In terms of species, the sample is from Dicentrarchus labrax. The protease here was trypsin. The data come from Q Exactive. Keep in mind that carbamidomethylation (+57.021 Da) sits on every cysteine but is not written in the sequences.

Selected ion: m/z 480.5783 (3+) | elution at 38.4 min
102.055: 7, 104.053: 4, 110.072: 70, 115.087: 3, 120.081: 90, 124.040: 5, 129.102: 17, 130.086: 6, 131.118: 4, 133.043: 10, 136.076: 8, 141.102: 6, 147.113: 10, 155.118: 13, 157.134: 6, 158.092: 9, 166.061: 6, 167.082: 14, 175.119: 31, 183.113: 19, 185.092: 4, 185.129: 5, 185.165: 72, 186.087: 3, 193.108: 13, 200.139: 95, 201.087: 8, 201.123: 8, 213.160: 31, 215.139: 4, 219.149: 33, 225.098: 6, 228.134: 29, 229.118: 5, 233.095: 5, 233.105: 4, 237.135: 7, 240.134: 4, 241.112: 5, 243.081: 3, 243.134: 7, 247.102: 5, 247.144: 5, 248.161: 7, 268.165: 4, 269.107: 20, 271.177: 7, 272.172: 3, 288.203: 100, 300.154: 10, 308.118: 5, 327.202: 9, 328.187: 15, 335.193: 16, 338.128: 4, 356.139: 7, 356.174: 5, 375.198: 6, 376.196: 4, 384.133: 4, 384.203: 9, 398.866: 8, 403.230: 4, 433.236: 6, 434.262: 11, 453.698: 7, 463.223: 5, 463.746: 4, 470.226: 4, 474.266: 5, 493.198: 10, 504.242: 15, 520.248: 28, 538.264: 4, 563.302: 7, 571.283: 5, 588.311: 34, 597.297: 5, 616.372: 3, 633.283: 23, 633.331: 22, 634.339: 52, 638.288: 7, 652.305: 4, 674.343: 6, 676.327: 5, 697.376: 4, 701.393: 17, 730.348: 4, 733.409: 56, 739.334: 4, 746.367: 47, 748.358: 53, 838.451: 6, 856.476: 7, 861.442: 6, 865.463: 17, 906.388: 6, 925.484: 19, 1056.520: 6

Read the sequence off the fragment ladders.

The precursor is at m/z 480.5783, its charge is 3+, and its neutral mass is 1438.713 Da.

y-ion ladder, read starting at the C-terminus, from H2O plus a proton (19.018):
y1 175.119: +156.101 = R
y2 288.203: +113.084 = L/I
y3 403.230: +115.027 = D
y4 474.266: +71.036 = A
y5 588.311: +114.045 = N
y6 701.393: +113.082 = L/I
y7 838.451: +137.058 = H
y8 925.484: +87.033 = S
y9 1056.520: +131.036 = M
Subtracting the last y ion from MH+: 383.20 = an unresolved gap

b ions in order from the N-terminus, measured from a proton (1.007):
b2 247.144: +246.137 = a gap that could be F + V
b3 384.203: +137.059 = H
b ion 739.334: +355.131 = an unresolved gap

So far the sequence reads <gap 246.137>HMSHLNADLR, with masses in place of the unread parts. L = Leu or Ile.

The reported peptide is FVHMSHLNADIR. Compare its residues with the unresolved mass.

FV accounts for the 246.137 gap (calc. 246.137).
Calculated mass 1438.714 Da; observed 1438.713 Da.

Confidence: very strong
Peaks accounted for:
immonium M: 104.05
immonium H: 110.07
immonium F: 120.08
y1-NH3: 158.09
y1: 175.12
a2: 219.15
b2: 247.14
y2-NH3: 271.18
y2: 288.20
int. ADI: 300.15
int. HMS-H2O: 338.13
int. HMS: 356.14
b3: 384.20
y3: 403.23
y4: 474.27
int. HMSH: 493.20
y9-NH3^2+: 520.25
y5-NH3: 571.28
y5: 588.31
y10^2+: 597.30
y6: 701.39
b6: 739.33
y7: 838.45
y8: 925.48
y9: 1056.52
Probable co-eluting peptide: LVIEEAER [z=2] - b2 213.16, y3 375.20, y4 504.24, y5 633.28, y6 746.37